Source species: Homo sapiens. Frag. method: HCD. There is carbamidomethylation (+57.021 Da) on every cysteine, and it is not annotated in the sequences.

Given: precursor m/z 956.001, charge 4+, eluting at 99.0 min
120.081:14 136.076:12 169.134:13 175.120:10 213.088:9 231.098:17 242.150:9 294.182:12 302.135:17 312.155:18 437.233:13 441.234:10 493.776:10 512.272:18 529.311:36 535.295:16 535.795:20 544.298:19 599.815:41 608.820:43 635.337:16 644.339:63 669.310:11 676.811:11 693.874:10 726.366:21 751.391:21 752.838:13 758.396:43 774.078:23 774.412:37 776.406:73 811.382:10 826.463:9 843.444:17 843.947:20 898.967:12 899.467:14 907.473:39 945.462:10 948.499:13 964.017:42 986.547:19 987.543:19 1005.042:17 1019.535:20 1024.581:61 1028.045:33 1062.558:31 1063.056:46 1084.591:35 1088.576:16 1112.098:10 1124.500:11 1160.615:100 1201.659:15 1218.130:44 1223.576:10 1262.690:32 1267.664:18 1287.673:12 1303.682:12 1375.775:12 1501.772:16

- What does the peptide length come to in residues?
  It has 35 residues.

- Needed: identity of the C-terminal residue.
  Arginine (R)

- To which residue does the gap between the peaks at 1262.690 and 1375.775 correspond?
  Spacing 113.085 -> leucine or isoleucine (L/I), residue mass 113.084.

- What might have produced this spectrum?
  * ISHHTTVPLTEAVDPVDLEDYLITHPLAVDSGPLR | secure

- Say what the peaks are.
  1160.62: y21²⁺
776.41: b7
644.34: y6
1024.58: y10
1063.06: y19²⁺ M+1
1218.13: y22²⁺
608.82: b11²⁺
758.40: b7-H2O
599.82: b11-H2O²⁺
774.41: y21³⁺ M+1
529.31: y5
1262.69: y12
1062.56: y19²⁺
774.08: y21³⁺
751.39: b14²⁺
535.80: b10-H2O²⁺ M+1
544.30: b10²⁺
987.54: b9 M+1
986.55: b9
512.27: internal PLTEA
1267.66: y23²⁺
312.16: internal VDP
302.14: internal TEA
1005.04: y18²⁺
231.10: internal TE
1501.77: b14
535.30: b10-H2O²⁺
635.34: b12-H2O²⁺
948.50: y17²⁺
437.23: b8²⁺
1375.78: y13
1287.67: b12
136.08: Y immonium
669.31: internal PVDLED
441.23: internal PLTE
493.78: b9²⁺
693.87: b13²⁺
175.12: y1
1112.10: y20²⁺
213.09: internal DP
826.46: y15²⁺